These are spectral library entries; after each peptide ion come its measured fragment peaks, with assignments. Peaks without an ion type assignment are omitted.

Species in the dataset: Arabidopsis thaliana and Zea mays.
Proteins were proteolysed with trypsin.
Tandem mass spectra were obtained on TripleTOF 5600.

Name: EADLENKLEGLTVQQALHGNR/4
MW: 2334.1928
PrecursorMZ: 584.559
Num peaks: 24
201.129 335 TV internal
298.112 260 b3-H2O+
346.188 630 y3+
411.189 443 b4-H2O+
483.245 999 y4+
540.237 297 b5-H2O+
562.316 445 y10++
596.344 519 y5+
667.365 332 y6+
703.389 232 y13-NH3++
778.396 222 y7-NH3+
782.382 371 b7-H2O+
795.428 851 y7+
895.456 371 b8-H2O+
906.471 502 y8-NH3+
913.488 261 b8+
923.499 482 y8+
1022.562 593 y9+
1024.497 307 b9-H2O+
1081.522 408 b10-H2O+
1123.596 234 y10+
1293.687 482 y12+
1422.761 687 y13+
1777.995 280 y16+
Posterior probability: 0.99

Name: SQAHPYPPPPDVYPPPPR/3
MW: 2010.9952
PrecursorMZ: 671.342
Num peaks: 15
261.131 54 b5++
310.143 72 PPD internal
369.230 77 y3+
466.287 251 y4+
504.250 143 PPPPD internal
563.333 999 y5+
567.808 59 y10++
684.318 328 b6+
726.400 198 y6+
753.375 41 a7+
781.372 130 b7+
825.474 72 y7+
878.414 90 b8+
1037.533 113 y9+
1449.702 54 b13+
Posterior probability: 0.99

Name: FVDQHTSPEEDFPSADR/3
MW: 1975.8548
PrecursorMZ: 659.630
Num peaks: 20
120.084 999 a1+
175.121 453 y1+
219.155 750 a2+
247.148 380 b2+
361.184 227 y3+
448.217 702 y4+
471.167 205 PEED internal
527.244 205 y5-H2O+
545.269 531 y5+
581.761 245 y10++
627.284 281 b5+
692.335 633 y6+
728.325 241 b6+
797.366 532 b7-H2O+
807.359 541 y7+
815.396 409 b7+
936.407 341 y8+
1041.467 245 b9+
1249.549 302 y11+
1285.519 457 b11+
Posterior probability: 0.99